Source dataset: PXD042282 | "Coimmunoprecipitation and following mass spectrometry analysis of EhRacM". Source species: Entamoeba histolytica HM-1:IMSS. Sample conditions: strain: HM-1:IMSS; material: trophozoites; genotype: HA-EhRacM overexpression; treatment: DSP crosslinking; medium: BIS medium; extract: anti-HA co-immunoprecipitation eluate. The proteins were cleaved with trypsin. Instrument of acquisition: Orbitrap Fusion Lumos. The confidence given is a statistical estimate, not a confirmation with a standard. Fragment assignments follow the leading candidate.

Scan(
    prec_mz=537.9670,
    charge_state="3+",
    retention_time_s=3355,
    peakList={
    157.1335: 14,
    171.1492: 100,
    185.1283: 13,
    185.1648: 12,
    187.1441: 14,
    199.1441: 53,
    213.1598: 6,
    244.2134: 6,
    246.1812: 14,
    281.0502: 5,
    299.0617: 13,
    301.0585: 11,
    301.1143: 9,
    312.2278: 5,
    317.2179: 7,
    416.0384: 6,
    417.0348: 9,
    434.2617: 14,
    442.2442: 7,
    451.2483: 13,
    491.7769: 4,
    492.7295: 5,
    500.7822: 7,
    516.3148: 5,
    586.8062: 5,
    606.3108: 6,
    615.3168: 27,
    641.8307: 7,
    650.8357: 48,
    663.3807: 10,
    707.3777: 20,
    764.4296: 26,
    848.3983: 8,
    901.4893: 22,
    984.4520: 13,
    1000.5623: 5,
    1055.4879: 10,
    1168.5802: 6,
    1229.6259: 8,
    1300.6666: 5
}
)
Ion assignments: y(2) at 246.1812 | y(3) at 317.2179 | y(5) at 516.3148 | y(6) at 663.3807 | y(7) at 764.4296 | y(8) at 901.4893 | y(8)++ at 451.2483 | y(9) at 1000.5623 | y(9)++ at 500.7822 | y(11)++ at 586.8062 | y(12) at 1229.6259 | y(12)++ at 615.3168 | y(13) at 1300.6666 | y(13)++ at 650.8357 | y(14)++ at 707.3777 | b(2) at 199.1441 | b(3) at 312.2278 | y(8)-H2O++ at 442.2442 | y(9)-H2O++ at 491.7769 | y(12)-H2O++ at 606.3108 | y(13)-H2O++ at 641.8307 | a(2) at 171.1492 | int. IA-CO at 157.1335 | int. IA at 185.1283 | int. VI-CO at 185.1648 | int. VI at 213.1598 | int. AGGD at 301.1143
Ranking:
1. VVIAGGDVHTFAQAVK (99%)
Mods: none | Chemical formula: C73H118N20O21 | Monoisotopic mass: 1610.8780 Da | Error: +0.7 ppm | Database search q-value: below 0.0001 | Measured neutral mass: 1610.879 Da